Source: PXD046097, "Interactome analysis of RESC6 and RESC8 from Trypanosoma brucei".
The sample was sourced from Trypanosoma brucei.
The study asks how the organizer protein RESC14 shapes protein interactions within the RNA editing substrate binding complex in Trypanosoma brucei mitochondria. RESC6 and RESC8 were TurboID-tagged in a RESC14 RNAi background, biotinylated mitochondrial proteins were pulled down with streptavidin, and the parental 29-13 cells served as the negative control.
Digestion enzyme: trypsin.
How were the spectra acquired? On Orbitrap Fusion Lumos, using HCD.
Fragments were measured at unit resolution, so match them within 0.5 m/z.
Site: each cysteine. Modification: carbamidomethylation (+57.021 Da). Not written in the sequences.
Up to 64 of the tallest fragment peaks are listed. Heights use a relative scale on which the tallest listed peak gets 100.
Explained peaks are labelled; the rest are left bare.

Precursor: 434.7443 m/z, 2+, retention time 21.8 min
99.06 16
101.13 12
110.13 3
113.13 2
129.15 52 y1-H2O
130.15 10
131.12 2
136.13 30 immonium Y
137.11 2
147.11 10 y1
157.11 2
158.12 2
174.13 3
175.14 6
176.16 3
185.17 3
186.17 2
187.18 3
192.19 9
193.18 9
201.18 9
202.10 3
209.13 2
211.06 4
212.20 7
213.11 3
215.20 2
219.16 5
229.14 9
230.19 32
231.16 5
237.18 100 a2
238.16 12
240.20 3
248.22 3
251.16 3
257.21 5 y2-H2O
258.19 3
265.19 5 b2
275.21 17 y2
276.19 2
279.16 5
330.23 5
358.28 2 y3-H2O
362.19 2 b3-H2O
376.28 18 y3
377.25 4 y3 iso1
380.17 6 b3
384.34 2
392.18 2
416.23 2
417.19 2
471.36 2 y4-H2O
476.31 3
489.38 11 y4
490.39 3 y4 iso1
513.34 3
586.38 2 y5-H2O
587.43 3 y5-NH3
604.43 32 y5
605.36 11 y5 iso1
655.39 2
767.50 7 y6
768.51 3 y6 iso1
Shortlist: {"TYDITKK": "99%"}
PTMs: none | Elemental formula: C39H65N9O13 | Theoretical neutral mass: 867.4702 Da | Precursor mass error: +4.4 ppm | Explained intensity: 60% | Backbone bonds with an ion: 6 of 6 | Protein: Glycerol kinase, glycosomal (GK, Q9NJP9) | Residues: 109-115 | Taxon: Trypanosoma brucei | Order not fixed by the main ion series: none